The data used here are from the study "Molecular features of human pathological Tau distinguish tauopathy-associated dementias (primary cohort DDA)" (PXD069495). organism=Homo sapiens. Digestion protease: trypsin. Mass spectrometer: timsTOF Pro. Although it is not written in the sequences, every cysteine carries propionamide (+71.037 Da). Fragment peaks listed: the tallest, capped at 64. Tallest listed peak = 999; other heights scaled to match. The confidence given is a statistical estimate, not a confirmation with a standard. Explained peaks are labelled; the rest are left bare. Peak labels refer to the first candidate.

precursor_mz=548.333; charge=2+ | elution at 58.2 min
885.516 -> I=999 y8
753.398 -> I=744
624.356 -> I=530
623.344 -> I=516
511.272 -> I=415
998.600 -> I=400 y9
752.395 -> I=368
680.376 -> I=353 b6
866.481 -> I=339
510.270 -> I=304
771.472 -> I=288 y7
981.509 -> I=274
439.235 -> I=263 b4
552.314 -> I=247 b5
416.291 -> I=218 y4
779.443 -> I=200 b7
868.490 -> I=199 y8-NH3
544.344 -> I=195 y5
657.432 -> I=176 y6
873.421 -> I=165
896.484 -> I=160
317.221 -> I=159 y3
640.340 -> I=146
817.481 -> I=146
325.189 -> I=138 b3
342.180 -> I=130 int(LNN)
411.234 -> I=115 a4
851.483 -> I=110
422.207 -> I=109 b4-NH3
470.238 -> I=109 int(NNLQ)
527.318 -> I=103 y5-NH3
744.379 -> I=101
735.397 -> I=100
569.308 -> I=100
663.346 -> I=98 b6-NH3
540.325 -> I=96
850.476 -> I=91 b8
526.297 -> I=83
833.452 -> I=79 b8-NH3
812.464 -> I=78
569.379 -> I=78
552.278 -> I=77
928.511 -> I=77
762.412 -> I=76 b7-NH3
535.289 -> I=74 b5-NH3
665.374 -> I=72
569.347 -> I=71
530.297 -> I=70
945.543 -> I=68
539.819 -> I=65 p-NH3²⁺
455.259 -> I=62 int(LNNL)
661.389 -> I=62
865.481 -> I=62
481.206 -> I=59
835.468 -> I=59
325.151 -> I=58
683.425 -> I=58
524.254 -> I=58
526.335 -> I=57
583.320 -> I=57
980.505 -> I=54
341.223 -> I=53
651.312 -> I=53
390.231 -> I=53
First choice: PLNNLQVAVK
Estimated probability: 99%
Modified residues: none
Formula: C49H86N14O14
Calculated mass: 1094.6448 Da
Explained intensity: 45%
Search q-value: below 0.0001
Measured neutral mass: 1094.651 Da